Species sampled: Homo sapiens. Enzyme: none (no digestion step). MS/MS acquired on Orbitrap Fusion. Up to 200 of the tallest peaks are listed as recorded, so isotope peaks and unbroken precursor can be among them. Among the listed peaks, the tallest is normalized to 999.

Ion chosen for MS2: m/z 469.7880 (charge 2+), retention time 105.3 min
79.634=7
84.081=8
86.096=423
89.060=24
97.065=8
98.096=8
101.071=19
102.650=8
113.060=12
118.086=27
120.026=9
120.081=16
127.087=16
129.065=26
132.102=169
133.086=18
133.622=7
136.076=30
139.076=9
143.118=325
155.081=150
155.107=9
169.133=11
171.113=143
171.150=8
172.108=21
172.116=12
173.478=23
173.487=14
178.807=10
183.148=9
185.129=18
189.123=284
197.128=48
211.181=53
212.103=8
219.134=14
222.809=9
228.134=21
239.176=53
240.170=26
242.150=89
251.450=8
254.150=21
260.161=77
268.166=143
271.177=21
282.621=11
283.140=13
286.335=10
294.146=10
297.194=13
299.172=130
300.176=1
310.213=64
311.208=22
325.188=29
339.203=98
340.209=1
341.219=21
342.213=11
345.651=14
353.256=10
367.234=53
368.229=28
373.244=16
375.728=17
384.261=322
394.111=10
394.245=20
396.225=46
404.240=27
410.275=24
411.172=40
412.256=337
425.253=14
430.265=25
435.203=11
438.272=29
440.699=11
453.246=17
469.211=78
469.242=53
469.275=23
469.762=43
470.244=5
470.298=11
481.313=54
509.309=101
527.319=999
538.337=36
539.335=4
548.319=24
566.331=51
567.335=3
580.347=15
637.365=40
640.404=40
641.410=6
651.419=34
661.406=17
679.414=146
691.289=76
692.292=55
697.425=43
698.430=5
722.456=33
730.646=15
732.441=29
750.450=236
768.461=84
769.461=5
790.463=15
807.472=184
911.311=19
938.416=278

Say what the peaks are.
immonium L/I at 86.096, int(AG-CO) at 101.071, int(PG-CO) at 127.087, int(AG) at 129.065, y(1) at 132.102, a(2) at 143.118, int(PG) at 155.081, b(2) at 171.113, b(2) iso1 at 172.116, int(LA) at 185.129, y(2) at 189.123, b(3) at 242.150, y(3) at 260.161, int(GLP) at 268.166, a(4) at 271.177, b(4) at 299.172, b(4) iso1 at 300.176, int(GLPG) at 325.188, int(AGLP) at 339.203, int(AGLP) iso1 at 340.209, y(4) at 373.244, a(5) at 384.261, b(5)-H2O at 394.245, int(PGLAG) at 396.225, b(5) at 412.256, y(5) at 430.265, a(6) at 481.313, b(6) at 509.309, y(6) at 527.319, a(7) at 538.337, b(7)-H2O at 548.319, b(7) at 566.331, b(7) iso1 at 567.335, y(7) at 640.404, y(7) iso1 at 641.410, a(8) at 651.419, b(8)-H2O at 661.406, b(8) at 679.414, y(8) at 697.425, y(8) iso1 at 698.430, a(9) at 722.456, b(9)-H2O at 732.441, b(9) at 750.450, y(9) at 768.461, y(9) iso1 at 769.461, b(10) at 807.472

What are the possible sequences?
GLAGLPGLAGL
Match confidence: near certain, 99%
Could also be: n/a

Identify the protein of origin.
Zinc finger and BTB domain-containing protein 7C (ZBTB7C, A1YPR0), residues 598 to 608.

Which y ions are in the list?
y1, y2, y3, y4, y5, y6, y7, y8 and y9.

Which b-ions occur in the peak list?
b2, b3, b4, b5, b6, b7, b8, b9 and b10.